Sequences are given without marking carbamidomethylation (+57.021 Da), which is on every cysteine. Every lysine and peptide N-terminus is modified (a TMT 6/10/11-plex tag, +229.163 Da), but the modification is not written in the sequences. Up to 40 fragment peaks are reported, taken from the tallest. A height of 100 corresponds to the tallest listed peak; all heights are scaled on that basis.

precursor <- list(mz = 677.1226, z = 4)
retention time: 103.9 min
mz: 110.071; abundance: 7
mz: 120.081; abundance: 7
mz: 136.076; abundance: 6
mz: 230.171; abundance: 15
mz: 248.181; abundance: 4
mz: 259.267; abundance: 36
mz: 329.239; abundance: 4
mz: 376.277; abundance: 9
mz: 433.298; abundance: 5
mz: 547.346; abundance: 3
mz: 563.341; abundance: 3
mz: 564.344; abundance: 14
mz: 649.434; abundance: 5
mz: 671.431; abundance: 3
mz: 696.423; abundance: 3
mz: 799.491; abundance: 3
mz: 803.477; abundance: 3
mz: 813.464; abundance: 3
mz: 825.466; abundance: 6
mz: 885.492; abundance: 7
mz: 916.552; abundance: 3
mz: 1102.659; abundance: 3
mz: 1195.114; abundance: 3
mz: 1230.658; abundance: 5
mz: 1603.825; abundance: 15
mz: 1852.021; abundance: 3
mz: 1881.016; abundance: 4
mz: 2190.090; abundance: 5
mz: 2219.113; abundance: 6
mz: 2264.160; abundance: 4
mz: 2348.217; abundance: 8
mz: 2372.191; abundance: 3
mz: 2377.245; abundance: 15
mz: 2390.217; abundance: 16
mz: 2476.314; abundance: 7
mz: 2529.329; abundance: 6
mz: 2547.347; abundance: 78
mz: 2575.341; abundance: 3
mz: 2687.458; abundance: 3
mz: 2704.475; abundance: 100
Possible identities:
* VIGTAAGFRPFEYLEEQIGK with a sodium ion in place of a proton (+21.982 Da) (unlocalised) - 40%
Precursor neutral mass: 2704.461 Da
Interpreted peaks: 120.081 is imm. F; 136.076 is imm. Y; 230.171 is tag ion; 329.239 is b1; 376.277 is y1; 433.298 is y2; 671.431 is b5; 799.491 is b7; 825.466 is y5; 1102.659 is b9; 1230.658 is y8; 1603.825 is y11; 1881.016 is b15; 2264.160 is y18; 2377.245 is y19

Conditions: The material is from Bacillus subtilis PY79. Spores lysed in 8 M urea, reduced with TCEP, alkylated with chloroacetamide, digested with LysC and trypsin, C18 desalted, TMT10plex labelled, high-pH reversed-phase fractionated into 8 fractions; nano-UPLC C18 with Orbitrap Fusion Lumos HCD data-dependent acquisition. Experimental condition: strain: PY79; material: mature spores; extract: high pH reversed-phase peptide fraction; fraction: 6. The protease used was trypsin.